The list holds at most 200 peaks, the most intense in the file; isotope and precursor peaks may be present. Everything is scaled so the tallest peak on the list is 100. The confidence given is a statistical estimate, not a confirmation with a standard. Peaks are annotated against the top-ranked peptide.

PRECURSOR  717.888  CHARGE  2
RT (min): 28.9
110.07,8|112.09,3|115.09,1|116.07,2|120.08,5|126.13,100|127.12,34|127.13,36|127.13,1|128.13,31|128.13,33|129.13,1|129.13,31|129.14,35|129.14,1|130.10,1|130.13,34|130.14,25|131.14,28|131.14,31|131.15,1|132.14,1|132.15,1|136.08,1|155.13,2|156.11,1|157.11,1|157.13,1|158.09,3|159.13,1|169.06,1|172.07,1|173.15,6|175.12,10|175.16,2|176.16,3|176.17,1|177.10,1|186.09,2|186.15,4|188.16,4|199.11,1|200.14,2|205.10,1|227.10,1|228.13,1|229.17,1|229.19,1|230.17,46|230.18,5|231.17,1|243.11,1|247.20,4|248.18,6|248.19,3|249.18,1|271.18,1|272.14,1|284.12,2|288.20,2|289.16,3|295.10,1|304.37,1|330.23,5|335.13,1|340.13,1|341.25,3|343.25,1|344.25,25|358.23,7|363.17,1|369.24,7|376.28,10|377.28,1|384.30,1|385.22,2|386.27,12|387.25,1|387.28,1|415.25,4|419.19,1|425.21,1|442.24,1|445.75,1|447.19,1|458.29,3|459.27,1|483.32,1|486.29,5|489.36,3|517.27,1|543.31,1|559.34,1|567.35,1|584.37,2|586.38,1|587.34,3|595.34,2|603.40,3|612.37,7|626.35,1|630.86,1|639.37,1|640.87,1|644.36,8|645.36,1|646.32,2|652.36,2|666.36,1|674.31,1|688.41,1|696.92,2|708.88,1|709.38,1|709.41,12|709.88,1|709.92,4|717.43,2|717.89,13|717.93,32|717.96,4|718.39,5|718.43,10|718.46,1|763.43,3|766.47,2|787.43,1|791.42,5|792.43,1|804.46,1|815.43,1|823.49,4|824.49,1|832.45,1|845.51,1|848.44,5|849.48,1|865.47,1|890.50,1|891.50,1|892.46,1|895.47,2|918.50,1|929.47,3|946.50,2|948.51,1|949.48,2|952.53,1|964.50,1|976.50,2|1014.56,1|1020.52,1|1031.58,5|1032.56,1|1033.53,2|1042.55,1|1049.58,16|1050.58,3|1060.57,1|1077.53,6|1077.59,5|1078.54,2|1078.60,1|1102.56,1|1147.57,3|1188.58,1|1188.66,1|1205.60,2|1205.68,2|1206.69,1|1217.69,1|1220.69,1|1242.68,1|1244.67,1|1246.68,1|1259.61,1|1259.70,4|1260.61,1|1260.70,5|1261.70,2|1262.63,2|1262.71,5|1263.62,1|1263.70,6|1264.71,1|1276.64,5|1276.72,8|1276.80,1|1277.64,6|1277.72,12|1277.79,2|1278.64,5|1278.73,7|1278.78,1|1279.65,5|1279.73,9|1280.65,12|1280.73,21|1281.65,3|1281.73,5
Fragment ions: 175.12 y1, 288.20 y2, 459.27 y4, 949.48 y9, 1020.52 y10, 1077.53 y11, 358.23 b1, 415.25 b2, 486.29 b3, 587.34 b4, 644.36 b5, 791.42 b6, 848.44 b7, 976.50 b8, 1033.53 b9, 1147.57 b10, 157.11 y1-H2O, 158.09 y1-NH3, 271.18 y2-NH3, 385.22 y3-NH3, 442.24 y4-NH3, 626.35 b5-H2O, 330.23 a1, 387.25 a2, 458.29 a3, 559.34 a4, 763.43 a6, 948.51 a8, 708.88 prec-H2O(2+), 717.89 prec(2+), 112.09 imm(R-NH3), 120.08 imm(F), 230.17 intact tag, 126.13 reporter, 127.12 reporter, 127.13 reporter, 127.13 reporter, 128.13 reporter, 128.13 reporter, 129.13 reporter, 129.13 reporter, 129.14 reporter, 129.14 reporter, 130.13 reporter, 130.14 reporter, 131.14 reporter, 131.14 reporter, 131.15 reporter, 132.14 reporter iso1, 132.15 reporter iso1, 231.17 intact tag iso1, 645.36 b5 iso1, 709.38 prec-H2O(2+) iso1, 709.88 prec-H2O(2+) iso2, 718.39 prec(2+) iso1, 792.43 b6 iso1, 1078.54 y11 iso1
Proposed peptide: [TMT6plex]-QGATGFGQGNIR
Estimated confidence: 99%
Modifications: a TMT 6/10/11-plex tag on the N-terminus; Theoretical neutral mass: 1433.7578 Da; Share of listed intensity explained: 57%; Bonds covered: 11 of 11; From protein: 4-hydroxyphenylpyruvate dioxygenase-like protein (HPDL, Q96IR7); Residues: 344-355; Species: Homo sapiens; Observed mass: 1433.761 Da; Residues whose order the peaks leave open: none

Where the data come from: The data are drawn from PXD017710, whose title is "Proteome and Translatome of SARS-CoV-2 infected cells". The origin of the sample is Homo sapiens. Sample details: run type: fraction series; material: cells; fraction: 5. Proteins were subjected to digestion with trypsin. Instrument: Q Exactive HF (fragmentation by HCD).